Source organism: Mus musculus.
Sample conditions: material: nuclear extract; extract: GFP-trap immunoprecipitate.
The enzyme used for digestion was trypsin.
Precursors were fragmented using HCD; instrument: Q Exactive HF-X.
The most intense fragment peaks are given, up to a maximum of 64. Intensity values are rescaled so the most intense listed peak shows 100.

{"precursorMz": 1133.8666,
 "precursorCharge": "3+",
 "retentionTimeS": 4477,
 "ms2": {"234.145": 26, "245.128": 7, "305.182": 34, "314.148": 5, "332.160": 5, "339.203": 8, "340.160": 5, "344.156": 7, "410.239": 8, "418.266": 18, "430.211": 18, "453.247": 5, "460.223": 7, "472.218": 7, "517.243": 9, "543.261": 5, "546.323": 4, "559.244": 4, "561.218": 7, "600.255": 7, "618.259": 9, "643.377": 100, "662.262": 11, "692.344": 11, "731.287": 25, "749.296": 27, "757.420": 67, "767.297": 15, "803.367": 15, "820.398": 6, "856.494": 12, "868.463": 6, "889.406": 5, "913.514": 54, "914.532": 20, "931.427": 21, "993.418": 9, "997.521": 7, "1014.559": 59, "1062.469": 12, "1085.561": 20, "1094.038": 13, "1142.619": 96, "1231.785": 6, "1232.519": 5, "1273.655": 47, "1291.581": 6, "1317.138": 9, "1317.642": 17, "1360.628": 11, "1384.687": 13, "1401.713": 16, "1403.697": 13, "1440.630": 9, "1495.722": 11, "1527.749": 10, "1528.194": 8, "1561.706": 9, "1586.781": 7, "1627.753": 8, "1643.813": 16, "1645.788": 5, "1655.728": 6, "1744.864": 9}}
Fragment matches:
- 234.145: y2
- 245.128: internal PF
- 305.182: y3
- 314.148: internal GQQ
- 332.160: internal SPF
- 339.203: internal PQL
- 340.160: internal NPQ
- 344.156: internal QTGG
- 410.239: internal PQLA
- 418.266: y4
- 430.211: internal PFGQ
- 453.247: internal NPQL
- 546.323: y5
- 561.218: b6-H2O
- 643.377: y6
- 662.262: b7-H2O
- 749.296: b8-H2O
- 757.420: y7
- 767.297: b8
- 856.494: y8
- 913.514: y9
- 993.418: b10-H2O
- 997.521: y10-NH3
- 1014.559: y10
- 1094.038: y22-NH3^2
- 1142.619: y12
- 1273.655: y13
- 1317.138: y26^2
- 1317.642: y26^2 iso1
- 1384.687: y14-NH3
- 1401.713: y14
- 1440.630: b14
- 1586.781: y16
- 1643.813: y17
- 1655.728: b16
- 1744.864: y18
Candidates:
1. MGMTGTTSPFGQPFSQTGGQQMGATGVNPQLASK: near certain, 99%
Molecular formula: C143H227N41O49S3; Theoretical neutral mass: 3398.5693 Da